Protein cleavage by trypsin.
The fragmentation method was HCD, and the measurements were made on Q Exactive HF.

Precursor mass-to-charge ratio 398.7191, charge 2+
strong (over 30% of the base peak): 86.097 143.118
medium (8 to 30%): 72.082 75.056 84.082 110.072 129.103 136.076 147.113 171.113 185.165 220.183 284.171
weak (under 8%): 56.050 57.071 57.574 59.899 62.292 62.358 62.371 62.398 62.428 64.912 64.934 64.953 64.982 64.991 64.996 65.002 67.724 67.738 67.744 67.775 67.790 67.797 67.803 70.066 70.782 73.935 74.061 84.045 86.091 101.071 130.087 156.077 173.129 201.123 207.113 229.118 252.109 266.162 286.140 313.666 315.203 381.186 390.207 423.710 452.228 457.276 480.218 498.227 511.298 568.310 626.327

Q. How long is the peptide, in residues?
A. Its length is 7 residues.

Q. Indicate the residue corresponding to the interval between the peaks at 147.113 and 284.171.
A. The step is 137.058; histidine (H) has residue mass 137.059 and matches it.

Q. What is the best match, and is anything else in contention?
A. GIDINHK
Certainty: probable, 85%
Next best: none of these - outside chance, 15%

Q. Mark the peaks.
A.
84.082	imm K-NH3
86.097	imm L/I
110.072	imm H
129.103	y1-H2O
130.087	y1-NH3
143.118	a2
147.113	y1
171.113	b2
201.123	internal-ID-CO
229.118	internal-ID
252.109	internal-NH
266.162	y2-H2O
284.171	y2
286.140	b3
313.666	y5^2
381.186	y3-NH3
390.207	precursor-NH3^2
480.218	internal-DINH
511.298	y4
626.327	y5

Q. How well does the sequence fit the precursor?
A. Calculated m/z 398.7192 implies an error of -0.3 ppm.

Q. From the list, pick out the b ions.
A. b2 and b3.